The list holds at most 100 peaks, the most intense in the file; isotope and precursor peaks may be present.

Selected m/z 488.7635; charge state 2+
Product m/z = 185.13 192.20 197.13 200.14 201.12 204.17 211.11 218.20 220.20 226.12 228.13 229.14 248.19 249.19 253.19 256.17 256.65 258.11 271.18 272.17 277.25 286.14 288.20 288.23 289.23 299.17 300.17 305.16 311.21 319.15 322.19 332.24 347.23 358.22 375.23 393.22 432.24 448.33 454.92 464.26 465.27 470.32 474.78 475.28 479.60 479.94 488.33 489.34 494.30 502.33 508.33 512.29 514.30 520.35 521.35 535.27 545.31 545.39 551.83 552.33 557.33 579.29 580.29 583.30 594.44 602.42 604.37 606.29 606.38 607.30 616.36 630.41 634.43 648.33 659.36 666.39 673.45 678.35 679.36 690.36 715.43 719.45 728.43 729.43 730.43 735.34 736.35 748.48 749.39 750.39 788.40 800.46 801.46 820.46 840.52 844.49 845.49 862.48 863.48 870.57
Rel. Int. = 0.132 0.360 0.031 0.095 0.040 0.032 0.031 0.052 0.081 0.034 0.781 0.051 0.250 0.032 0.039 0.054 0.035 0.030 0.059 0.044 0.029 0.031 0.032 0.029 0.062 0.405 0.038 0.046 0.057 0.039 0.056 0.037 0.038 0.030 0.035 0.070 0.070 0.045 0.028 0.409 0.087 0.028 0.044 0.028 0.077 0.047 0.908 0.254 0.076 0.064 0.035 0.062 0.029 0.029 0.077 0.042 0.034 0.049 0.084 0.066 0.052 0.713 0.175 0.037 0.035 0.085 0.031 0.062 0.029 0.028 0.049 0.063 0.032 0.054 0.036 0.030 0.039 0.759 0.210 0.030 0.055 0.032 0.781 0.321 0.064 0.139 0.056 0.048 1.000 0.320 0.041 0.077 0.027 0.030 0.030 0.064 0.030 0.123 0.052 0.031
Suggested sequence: [Carbamyl]-ALAVDAAFR, high
Molecular formula: C43H69N13O13 | Calculated mass: 975.5138 Da | Mass error: -1.4 ppm | Protein match: SAC3 domain-containing protein 1 (SAC3D1, A6NKF1) | Species: Homo sapiens | Precursor neutral mass: 975.512 Da | Stretches of unproven order: F8-R9
Peak identities: int(LA) (185.13), a2 (200.14), b2 (228.13), b2 M+1 (229.14), int(DAA) (258.11), a3 (271.18), int(AVD) (286.14), b3 (299.17), b3 M+1 (300.17), y2-NH3 (305.16), y2 (322.19), y3 (393.22), y4 (464.26), y4 M+1 (465.27), y5 (579.29), y5 M+1 (580.29), y6 (678.35), y6 M+1 (679.36), y7 (749.39), y7 M+1 (750.39), y8 (862.48), y8 M+1 (863.48)

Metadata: The analysed material came from Homo sapiens. Experimental condition: strain: BT-474; material: cultured breast cancer cells; extract: full proteome, hydrophilic strong anion exchange fractionation; fraction: 5. Digestion: trypsin. The fragmentation method was HCD.